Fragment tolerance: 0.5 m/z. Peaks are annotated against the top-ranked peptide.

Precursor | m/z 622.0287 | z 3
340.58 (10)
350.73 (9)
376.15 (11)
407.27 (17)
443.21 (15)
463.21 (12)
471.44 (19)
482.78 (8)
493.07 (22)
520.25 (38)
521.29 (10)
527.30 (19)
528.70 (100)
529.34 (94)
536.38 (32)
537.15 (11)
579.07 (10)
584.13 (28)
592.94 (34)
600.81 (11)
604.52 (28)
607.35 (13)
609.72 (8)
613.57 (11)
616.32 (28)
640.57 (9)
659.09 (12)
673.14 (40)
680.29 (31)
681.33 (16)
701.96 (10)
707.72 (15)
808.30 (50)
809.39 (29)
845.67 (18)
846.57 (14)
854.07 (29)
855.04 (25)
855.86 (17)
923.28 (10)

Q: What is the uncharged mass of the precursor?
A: Using (m/z − 1.00728) × 3, the mass is 1863.064 Da.

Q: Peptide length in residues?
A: The peptide has 13 residues.

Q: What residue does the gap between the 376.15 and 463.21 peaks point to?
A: The residue mass of serine (S) is 87.03, which matches the gap of 87.06.

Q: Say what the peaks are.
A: y1 +K[TMT6plex] at 376.15, y2 +S at 463.21, y3 +G at 520.25, y4 +C[Carbamidomethyl] at 680.29, b6++ at 443.21, b7++ +V at 493.07, b8++ +S at 536.38, b9++ +I at 592.94, b10++ +C[Carbamidomethyl] at 673.14, prec-H2O+++ at 616.32, y3 13C at 521.29, y4 13C at 681.33

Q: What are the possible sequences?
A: [TMT6plex]-RVSIAEVSIC[Carbamidomethyl]GSK[TMT6plex] 99%

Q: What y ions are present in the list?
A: y1, y2, y3 and y4.

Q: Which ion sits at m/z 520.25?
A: The peak at m/z 520.25 is y3: the last 3 residues (GSK), charge 1+.

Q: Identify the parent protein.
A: Pleiotropic ABC efflux transporter of multiple drugs (PDR5, P33302), residues 316 to 328; number of other genes with the same peptide: 1.

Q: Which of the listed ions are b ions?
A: b6, b7, b8, b9 and b10.